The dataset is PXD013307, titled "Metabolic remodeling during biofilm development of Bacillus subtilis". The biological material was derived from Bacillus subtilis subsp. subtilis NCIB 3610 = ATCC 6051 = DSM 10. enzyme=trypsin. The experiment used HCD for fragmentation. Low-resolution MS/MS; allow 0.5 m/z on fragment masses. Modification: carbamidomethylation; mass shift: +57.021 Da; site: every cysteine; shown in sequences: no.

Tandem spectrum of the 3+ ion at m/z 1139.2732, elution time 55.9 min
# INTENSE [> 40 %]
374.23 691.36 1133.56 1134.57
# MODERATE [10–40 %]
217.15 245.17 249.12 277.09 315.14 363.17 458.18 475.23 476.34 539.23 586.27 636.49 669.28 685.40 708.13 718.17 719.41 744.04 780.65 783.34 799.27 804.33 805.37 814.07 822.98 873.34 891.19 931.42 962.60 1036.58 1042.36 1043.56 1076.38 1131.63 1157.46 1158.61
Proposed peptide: KPTINQTFQVDNVTGLTNVLVGNASLSETVQK
Certainty: high
Modifications: none
Formula: C148H247N41O51
Theoretical neutral mass: 3414.7995 Da
Mass error: -0.5 ppm
Explained intensity: 46%
Taxon: Bacillus subtilis
Precursor neutral mass: 3414.798 Da
Order not shown by the fragments: K1-T7, F8-V10, D11-V21, A24-S25, S27-E28, V30-K32
What each peak is: y3 = 374.23, y4 = 475.23, y6 = 691.36, y7 = 804.33, y9 = 962.60, y10 = 1076.38, y11 = 1133.56, b7 = 783.34, b10 = 1157.46, y4-17 = 458.18, y5-18 = 586.27, y8-18 = 873.34, y11+i = 1134.57, b10+i = 1158.61